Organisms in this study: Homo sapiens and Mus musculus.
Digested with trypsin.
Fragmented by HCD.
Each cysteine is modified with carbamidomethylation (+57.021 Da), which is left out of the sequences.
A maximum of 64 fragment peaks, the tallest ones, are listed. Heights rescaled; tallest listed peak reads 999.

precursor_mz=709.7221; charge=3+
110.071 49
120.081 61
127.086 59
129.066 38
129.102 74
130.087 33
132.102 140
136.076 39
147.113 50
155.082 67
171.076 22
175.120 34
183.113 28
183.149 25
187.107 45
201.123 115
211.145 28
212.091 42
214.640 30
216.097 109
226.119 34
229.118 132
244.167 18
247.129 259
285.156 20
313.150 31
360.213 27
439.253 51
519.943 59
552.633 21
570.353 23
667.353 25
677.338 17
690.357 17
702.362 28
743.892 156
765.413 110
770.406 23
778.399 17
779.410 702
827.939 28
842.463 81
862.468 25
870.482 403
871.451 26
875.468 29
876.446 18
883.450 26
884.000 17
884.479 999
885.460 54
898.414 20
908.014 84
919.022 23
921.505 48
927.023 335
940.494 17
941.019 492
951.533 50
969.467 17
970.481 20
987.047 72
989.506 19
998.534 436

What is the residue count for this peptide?
21 amino acid residues.

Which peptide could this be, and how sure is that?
{"GPASPTRPAAPRPTEAPLLDL": "secure"}

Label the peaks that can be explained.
[(884.479, "b18(2+)"), (779.410, "b16(2+)"), (941.019, "b19(2+)"), (998.534, "b20(2+)"), (247.129, "y2"), (743.892, "b15(2+)"), (132.102, "y1"), (229.118, "y2-18"), (908.014, "y17(2+)"), (987.047, "y19(2+)"), (155.082, "b2"), (127.086, "a2"), (439.253, "internal PLLD"), (951.533, "y18(2+)"), (226.119, "b3"), (313.150, "b4"), (875.468, "b18-18(2+)"), (827.939, "b17(2+)"), (211.145, "internal PL"), (360.213, "y3"), (667.353, "b7"), (183.149, "internal PL-28"), (570.353, "y5"), (770.406, "b16-18(2+)"), (285.156, "a4")]

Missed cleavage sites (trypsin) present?
None.

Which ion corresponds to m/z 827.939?
What appears at m/z 827.939 is b17(2+), namely the first 17 residues (GPASPTRPAAPRPTEAP), charge 2+.